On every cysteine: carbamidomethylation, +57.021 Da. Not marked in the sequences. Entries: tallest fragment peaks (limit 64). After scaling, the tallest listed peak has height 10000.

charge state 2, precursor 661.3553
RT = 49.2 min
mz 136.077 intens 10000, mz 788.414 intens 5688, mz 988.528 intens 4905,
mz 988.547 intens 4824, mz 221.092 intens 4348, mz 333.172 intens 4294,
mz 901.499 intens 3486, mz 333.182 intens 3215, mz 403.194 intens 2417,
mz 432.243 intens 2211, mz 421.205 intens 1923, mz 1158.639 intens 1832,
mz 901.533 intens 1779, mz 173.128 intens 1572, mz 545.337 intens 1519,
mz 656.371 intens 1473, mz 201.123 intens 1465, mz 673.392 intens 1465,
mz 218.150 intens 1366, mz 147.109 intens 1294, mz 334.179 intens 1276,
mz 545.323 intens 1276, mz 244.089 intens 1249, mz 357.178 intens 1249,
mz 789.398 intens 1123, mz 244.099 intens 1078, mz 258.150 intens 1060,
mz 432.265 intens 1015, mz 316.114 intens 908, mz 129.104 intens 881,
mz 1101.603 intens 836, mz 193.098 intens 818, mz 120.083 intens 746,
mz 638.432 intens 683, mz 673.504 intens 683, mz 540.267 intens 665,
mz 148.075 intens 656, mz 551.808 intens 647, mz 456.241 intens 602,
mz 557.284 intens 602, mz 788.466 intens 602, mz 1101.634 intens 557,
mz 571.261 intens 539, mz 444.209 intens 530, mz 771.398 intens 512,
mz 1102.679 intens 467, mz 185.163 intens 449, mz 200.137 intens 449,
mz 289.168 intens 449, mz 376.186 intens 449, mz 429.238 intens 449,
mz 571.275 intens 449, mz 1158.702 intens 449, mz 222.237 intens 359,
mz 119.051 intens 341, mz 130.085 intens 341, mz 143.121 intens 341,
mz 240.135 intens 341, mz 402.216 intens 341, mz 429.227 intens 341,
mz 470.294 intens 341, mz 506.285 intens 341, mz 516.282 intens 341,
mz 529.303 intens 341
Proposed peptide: YGLSIDQLVDAK
Match confidence: very high
Molecular formula: C59H96N14O20
Precursor error: +2.7 ppm
Bond coverage: 11 of 11
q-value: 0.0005
Precursor neutral mass: 1320.696 Da
Assigned peaks:
mz 136.077 intens 10000 immonium Y, mz 788.414 intens 5688 y7, mz 988.528 intens 4905 y9,
mz 988.547 intens 4824 unknown, mz 221.092 intens 4348 b2, mz 333.172 intens 4294 unknown,
mz 901.499 intens 3486 y8, mz 333.182 intens 3215 y3, mz 403.194 intens 2417 b4-H2O,
mz 432.243 intens 2211 y4, mz 421.205 intens 1923 b4, mz 1158.639 intens 1832 y11,
mz 901.533 intens 1779 unknown, mz 173.128 intens 1572 unknown, mz 545.337 intens 1519 unknown,
mz 656.371 intens 1473 y6-NH3, mz 201.123 intens 1465 y2-NH3, mz 673.392 intens 1465 y6,
mz 218.150 intens 1366 y2, mz 147.109 intens 1294 y1, mz 334.179 intens 1276 b3,
mz 545.323 intens 1276 y5, mz 244.089 intens 1249 DQ internal, mz 357.178 intens 1249 IDQ internal,
mz 789.398 intens 1123 unknown, mz 244.099 intens 1078 unknown, mz 258.150 intens 1060 unknown,
mz 432.265 intens 1015 unknown, mz 316.114 intens 908 unknown, mz 129.104 intens 881 y1-H2O,
mz 1101.603 intens 836 y10, mz 193.098 intens 818 a2, mz 120.083 intens 746 unknown,
mz 638.432 intens 683 unknown, mz 673.504 intens 683 unknown, mz 540.267 intens 665 unknown,
mz 148.075 intens 656 unknown, mz 551.808 intens 647 unknown, mz 456.241 intens 602 DQLV internal,
mz 557.284 intens 602 unknown, mz 788.466 intens 602 unknown, mz 1101.634 intens 557 unknown,
mz 571.261 intens 539 unknown, mz 444.209 intens 530 SIDQ internal, mz 771.398 intens 512 y7-NH3,
mz 1102.679 intens 467 unknown, mz 185.163 intens 449 unknown, mz 200.137 intens 449 y2-H2O,
mz 289.168 intens 449 unknown, mz 376.186 intens 449 unknown, mz 429.238 intens 449 LSID internal,
mz 571.275 intens 449 unknown, mz 1158.702 intens 449 unknown, mz 222.237 intens 359 unknown,
mz 119.051 intens 341 unknown, mz 130.085 intens 341 y1-NH3, mz 143.121 intens 341 unknown,
mz 240.135 intens 341 unknown, mz 402.216 intens 341 unknown, mz 429.227 intens 341 unknown,
mz 470.294 intens 341 unknown, mz 506.285 intens 341 unknown, mz 516.282 intens 341 b5-H2O,
mz 529.303 intens 341 unknown

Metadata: The sample was obtained from Vitis vinifera. The study optimises a vacuum-infiltration-centrifugation method to extract apoplastic fluid from grapevine leaves for simultaneous proteome and metabolome profiling. Two cultivars, Trincadeira and Regent, were sampled from clonal plants. Proteins were fractionated by 1D gel and digested in-gel. Apoplastic fluid from vacuum-infiltrated leaves; proteins precipitated with ammonium acetate in methanol, separated by 1D gel into two fractions, in-gel trypsin digestion; nanoLC425 Eksigent coupled to a TripleTOF 6600, search against NCBI Vitis vinifera. Conditions of this sample: material: leaf apoplastic fluid; extract: apoplastic proteins, methanol/ammonium acetate precipitated, in-gel trypsin digest. The peptides come from proteins digested with trypsin. Data acquired on TripleTOF 6600.